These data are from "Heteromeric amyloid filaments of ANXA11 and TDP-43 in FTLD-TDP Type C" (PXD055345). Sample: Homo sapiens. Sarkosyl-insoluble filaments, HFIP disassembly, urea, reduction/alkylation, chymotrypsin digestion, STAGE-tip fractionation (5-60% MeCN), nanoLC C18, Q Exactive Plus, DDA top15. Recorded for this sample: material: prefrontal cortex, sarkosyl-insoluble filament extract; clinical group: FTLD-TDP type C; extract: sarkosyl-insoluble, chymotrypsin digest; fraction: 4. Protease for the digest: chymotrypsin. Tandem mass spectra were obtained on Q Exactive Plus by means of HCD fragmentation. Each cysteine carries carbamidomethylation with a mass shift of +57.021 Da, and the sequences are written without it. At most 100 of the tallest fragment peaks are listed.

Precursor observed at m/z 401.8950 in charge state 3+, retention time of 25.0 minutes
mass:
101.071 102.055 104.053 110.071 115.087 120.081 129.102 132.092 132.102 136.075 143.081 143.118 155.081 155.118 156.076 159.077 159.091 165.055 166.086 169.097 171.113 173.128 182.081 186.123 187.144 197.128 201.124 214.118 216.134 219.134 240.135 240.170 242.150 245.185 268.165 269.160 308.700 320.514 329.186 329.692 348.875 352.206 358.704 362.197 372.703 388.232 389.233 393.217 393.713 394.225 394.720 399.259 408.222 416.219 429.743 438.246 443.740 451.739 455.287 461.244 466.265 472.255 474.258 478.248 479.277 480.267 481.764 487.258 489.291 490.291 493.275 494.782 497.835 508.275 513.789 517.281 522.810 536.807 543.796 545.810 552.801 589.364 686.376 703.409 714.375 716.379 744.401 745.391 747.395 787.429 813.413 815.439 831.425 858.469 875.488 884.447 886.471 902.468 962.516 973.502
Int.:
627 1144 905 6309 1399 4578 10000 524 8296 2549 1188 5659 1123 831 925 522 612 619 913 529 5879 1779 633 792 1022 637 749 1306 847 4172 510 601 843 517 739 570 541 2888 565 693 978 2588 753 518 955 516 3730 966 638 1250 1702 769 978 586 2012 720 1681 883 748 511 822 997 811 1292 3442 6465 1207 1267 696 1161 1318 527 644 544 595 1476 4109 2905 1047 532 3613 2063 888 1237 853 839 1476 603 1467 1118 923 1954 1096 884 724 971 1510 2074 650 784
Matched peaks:
132.102  y1
219.134  y2
747.395  y7
875.488  y8
438.246  y8++
962.516  y9
481.764  y9++
517.281  y10++
552.801  y11++
171.113  b2
242.150  b3
329.186  b4
886.471  b9
443.740  b9++
493.275  b10++
201.124  y2-H2O
858.469  y8-NH3
429.743  y8-NH3++
508.275  y10-H2O++
543.796  y11-H2O++
143.118  a2
102.055  imm E
Peptide: VAASKERSGVSL (prob. 99%)
Modifications: none; Elemental formula: C50H90N16O18; Monoisotopic mass: 1202.6619 Da; Explained intensity: 29%; Bonds covered: 8 of 11; Termini: one end was not made by the enzyme; Stretches of unproven order: E6-G9